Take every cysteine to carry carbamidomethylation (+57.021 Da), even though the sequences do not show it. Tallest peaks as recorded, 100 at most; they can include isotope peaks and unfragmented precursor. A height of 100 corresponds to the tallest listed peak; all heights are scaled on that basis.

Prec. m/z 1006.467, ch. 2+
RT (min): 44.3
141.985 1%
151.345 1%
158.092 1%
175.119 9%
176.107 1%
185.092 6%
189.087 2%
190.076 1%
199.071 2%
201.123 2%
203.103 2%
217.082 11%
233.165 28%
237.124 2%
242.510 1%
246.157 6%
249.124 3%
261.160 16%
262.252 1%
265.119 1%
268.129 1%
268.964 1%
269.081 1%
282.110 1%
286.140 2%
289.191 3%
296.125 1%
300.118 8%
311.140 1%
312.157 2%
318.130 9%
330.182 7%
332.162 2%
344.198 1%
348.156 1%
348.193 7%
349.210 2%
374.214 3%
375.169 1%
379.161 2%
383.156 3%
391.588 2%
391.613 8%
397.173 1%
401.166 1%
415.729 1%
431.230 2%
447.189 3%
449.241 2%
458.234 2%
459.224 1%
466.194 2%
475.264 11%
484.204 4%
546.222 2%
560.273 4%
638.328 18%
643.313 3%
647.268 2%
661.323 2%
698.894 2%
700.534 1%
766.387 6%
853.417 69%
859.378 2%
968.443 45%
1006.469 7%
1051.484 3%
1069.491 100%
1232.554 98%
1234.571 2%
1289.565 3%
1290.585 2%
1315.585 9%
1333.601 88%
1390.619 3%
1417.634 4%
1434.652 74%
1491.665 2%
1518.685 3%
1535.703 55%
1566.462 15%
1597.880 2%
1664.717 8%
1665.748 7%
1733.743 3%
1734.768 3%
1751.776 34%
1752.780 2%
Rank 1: FLSETTTYTDSQYTQAR [very high]
Chemical formula: C87H130N22O33
Bond coverage: 15 of 16
Measured neutral mass: 2010.919 Da
Residues whose order the peaks leave open: F1-L2
Annotated peaks: 158.092 is y1-NH3 | 175.119 is y1 | 185.092 is int. TT-H2O | 189.087 is int. SE-CO | 199.071 is int. SE-H2O | 201.123 is int. LS | 203.103 is int. TT | 217.082 is int. SE | 233.165 is a2 | 237.124 is int. TY-CO | 246.157 is y2 | 261.160 is b2 | 265.119 is int. TY | 300.118 is int. SET-H2O | 318.130 is int. SET | 330.182 is b3-H2O | 348.193 is b3 | 374.214 is y3 | 379.161 is int. SQY | 458.234 is y4-NH3 | 459.224 is b4-H2O | 475.264 is y4 | 560.273 is b5-H2O | 638.328 is y5 | 661.323 is b6-H2O | 766.387 is y6 | 853.417 is y7 | 968.443 is y8 | 1006.469 is precursor 2+ | 1051.484 is y9-H2O | 1069.491 is y9 | 1232.554 is y10 | 1315.585 is y11-H2O | 1333.601 is y11 | 1417.634 is y12-NH3 | 1434.652 is y12 | 1518.685 is y13-NH3 | 1535.703 is y13 | 1751.776 is y15 | 1752.780 is y15 13C

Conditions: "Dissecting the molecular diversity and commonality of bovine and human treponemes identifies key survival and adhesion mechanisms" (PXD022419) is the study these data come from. Sample conditions: organism: Treponema phagedenis; material: cell pellet. Protease: trypsin. Data acquired on Q Exactive.